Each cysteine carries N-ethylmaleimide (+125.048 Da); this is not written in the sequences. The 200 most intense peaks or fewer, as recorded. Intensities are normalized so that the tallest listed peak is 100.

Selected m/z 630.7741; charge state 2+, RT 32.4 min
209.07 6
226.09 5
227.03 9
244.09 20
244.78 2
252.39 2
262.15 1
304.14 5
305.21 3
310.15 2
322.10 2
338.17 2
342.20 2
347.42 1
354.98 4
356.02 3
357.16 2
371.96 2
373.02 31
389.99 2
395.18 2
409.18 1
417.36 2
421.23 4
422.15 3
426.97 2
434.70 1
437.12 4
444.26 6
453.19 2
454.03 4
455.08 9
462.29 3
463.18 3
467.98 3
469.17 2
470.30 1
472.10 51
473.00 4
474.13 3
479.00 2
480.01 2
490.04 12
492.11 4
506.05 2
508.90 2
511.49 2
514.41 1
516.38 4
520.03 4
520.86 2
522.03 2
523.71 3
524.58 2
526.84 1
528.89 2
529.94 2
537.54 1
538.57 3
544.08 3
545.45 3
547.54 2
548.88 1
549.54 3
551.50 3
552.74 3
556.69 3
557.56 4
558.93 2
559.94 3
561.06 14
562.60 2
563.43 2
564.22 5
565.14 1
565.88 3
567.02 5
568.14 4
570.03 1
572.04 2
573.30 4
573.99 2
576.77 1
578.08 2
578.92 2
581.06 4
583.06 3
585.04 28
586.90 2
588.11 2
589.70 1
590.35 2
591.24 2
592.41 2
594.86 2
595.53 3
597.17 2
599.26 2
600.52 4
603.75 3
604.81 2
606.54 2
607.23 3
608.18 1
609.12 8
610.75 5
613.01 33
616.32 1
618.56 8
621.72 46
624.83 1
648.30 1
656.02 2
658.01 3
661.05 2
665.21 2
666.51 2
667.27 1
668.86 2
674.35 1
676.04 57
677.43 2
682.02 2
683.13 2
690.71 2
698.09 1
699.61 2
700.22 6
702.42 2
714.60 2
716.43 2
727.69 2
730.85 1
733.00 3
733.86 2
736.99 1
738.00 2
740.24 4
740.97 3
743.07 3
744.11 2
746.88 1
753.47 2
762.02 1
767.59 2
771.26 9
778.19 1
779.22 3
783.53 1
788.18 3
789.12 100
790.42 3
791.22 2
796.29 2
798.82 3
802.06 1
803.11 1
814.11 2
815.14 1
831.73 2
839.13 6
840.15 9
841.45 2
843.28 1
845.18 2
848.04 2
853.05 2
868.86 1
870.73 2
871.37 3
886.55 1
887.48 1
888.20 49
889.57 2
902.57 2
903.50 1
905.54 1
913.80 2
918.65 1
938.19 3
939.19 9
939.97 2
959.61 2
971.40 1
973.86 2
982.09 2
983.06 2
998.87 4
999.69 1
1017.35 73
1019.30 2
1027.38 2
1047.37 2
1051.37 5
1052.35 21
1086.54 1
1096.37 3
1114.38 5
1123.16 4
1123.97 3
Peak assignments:
* 490.04 = y3
* 561.06 = y4
* 676.04 = y5
* 789.12 = y6
* 888.20 = y7
* 1017.35 = y8
* 373.02 = b3
* 472.10 = b4
* 585.04 = b5
* 700.22 = b6
* 771.26 = b7
* 1114.38 = b9
* 544.08 = y4-NH3
* 227.03 = b2-NH3
* 354.98 = b3-H2O
* 454.03 = b4-H2O
* 455.08 = b4-NH3
* 1096.37 = b9-H2O
* 244.09 = b2 or y2-H2O
* 621.72 = precursor-H2O++
Top hit: DQEVIDACDK, 99%
Molecular formula: C51H81N13O22S
Monoisotopic mass: 1259.5340 Da
Explained intensity: 52%
Bond coverage: 7 of 9
Observed mass: 1259.534 Da
Order taken from the database: D1-Q2, C8-D9

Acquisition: Digestion enzyme: trypsin. Fragmentation was carried out by CID, with Orbitrap Fusion Lumos as the instrument. Fragment masses are of low resolution, good to about 0.5 m/z.